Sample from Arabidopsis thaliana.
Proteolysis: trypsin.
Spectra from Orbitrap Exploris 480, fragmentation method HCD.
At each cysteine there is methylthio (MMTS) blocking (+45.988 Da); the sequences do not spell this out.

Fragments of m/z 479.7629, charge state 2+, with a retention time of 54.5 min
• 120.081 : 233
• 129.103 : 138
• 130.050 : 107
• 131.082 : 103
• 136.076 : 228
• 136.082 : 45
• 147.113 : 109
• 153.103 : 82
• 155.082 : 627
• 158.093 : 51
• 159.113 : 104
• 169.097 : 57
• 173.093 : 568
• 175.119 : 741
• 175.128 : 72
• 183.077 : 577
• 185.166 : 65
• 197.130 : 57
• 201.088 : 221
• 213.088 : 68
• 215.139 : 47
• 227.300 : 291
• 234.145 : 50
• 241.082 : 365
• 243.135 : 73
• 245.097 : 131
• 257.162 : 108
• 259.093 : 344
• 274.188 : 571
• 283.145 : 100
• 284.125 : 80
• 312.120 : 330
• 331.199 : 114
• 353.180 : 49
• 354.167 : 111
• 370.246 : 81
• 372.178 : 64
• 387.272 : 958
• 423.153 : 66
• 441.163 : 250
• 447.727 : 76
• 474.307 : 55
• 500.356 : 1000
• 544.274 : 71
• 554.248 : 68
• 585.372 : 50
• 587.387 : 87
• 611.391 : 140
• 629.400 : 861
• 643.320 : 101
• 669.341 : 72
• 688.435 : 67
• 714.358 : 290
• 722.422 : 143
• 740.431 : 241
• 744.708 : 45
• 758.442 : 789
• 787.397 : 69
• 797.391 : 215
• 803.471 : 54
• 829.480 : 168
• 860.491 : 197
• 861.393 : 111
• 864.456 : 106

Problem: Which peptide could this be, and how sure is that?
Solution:
* EAEELLVR, 0.99

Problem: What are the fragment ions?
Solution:
175.119: y1 +R
274.188: y2 +V
387.272: y3 +L
500.356: y4 +L
629.400: y5 +E
758.442: y6 +E
829.480: y7 +A
201.088: b2 +EA
158.093: y1-NH3
257.162: y2-NH3
370.246: y3-NH3
611.391: y5-H2O
740.431: y6-H2O
183.077: b2-H2O
312.120: b3-H2O
441.163: b4-H2O
554.248: b5-H2O
173.093: a2
215.139: int EL-CO
241.082: int EE-H2O
243.135: int EL
259.093: int EE
354.167: int EEL-H2O
372.178: int EEL

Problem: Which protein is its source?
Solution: Pentatricopeptide repeat-containing protein At3g61520, mitochondrial (At3g61520, Q9M316), residues 388 to 395; the same sequence is also encoded elsewhere (other genes: 11).

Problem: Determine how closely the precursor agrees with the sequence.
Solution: Computed m/z 479.7638, giving -1.9 ppm error.

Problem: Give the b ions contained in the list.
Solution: b2.